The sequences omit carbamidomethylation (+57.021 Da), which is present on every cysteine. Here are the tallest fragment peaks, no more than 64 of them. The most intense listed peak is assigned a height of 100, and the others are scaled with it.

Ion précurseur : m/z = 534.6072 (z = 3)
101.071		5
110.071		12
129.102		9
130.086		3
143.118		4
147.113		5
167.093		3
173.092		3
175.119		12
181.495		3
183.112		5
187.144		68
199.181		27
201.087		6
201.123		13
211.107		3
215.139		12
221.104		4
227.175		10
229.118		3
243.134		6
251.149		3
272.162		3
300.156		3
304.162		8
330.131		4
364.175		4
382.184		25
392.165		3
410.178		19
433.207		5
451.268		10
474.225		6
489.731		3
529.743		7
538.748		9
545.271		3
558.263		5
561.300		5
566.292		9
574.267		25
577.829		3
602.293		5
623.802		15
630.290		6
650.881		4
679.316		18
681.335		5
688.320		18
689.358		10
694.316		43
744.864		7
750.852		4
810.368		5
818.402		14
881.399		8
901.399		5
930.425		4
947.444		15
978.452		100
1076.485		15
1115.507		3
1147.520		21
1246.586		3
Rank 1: LLEVAEEEQKEER - almost certain, 99%
Modified residues: none; Theoretical neutral mass: 1600.7944 Da; Error: +3.3 ppm; Intensity explained: 37%; Protein match: GCF C-terminal domain-containing protein (TGME49_300330, S8G1K1); Organism: Toxoplasma gondii; Measured neutral mass: 1600.800 Da; Residues whose order the peaks leave open: none
Assignments: 199.181 [a2+], 574.267 [y9++], 1147.520 [y9+], 688.320 [y11++], 679.316 [y11-H2O++], 1076.485 [y8+], 623.802 [y10++], 947.444 [y7+], 818.402 [y6+], 175.119 [y1+], 227.175 [b2+], 689.358 [y5+], 538.748 [y8++], 304.162 [y2+], 744.864 [y12++], 529.743 [y8-H2O++], 474.225 [y7++], 433.207 [y3+], 101.071 [imm(Q)], 561.300 [y4+], 330.131 [AEE internal], 930.425 [y7-NH3+], 300.156 [EVA internal], 1246.586 [y10+]
Another precursor seems to contribute: TLGASGHPAEDDYIR [z=3] - 215.139 [b2+], 272.162 [b3+], 451.268 [y3+], 566.292 [y4+], 810.368 [y6+], 881.399 [y7+], 978.452 [y8+], 1115.507 [y9+]

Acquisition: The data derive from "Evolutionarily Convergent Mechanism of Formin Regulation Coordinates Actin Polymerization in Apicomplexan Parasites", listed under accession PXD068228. In terms of species, the sample is from Toxoplasma gondii ME49. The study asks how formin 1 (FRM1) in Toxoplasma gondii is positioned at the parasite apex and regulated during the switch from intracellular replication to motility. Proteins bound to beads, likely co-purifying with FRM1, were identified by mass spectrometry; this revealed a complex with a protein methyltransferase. Recorded for this sample: strain: ME49; extract: in-gel tryptic digest. The digesting enzyme was trypsin. Analysis was carried out on Orbitrap Eclipse.